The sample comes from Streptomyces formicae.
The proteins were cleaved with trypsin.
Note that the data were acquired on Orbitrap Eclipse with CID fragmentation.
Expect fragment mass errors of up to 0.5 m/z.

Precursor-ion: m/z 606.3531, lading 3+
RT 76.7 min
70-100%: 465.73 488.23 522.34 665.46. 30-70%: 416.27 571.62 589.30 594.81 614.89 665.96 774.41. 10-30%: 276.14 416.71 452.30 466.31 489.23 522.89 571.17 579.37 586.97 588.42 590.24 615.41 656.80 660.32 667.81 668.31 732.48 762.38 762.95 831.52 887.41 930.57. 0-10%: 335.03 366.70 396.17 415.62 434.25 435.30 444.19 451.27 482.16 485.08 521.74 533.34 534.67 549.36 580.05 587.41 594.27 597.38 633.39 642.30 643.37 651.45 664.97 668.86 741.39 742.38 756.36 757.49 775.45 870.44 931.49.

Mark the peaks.
mz,ion
276.14,y2
444.19,y8++
465.73,b7++
488.23,y4
489.23,y4 isotope
522.34,b8++
579.37,b9++
589.30,y5
590.24,y5 isotope
614.89,b10++
633.39,b4
642.30,y6-H2O
660.32,y6
665.46,b11++
732.48,b5
756.36,y7-H2O
762.38,b13-H2O++
774.41,y7
775.45,y7 isotope
831.52,b6
870.44,y8-NH3
887.41,y8
930.57,b7
931.49,b7 isotope

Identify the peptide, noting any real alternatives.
{"(tmtpro)-AGSLVVVINATPDTR": "99%"}

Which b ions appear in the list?
b4, b5, b6, b7, b8, b9, b10 and b11.

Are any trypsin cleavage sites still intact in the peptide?
There are none.

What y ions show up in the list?
y2, y4, y5, y6, y7 and y8.

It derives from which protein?
Neopullulanase / Maltodextrin glucosidase (KY5_2221c, A0A291Q692), residues 839 to 853.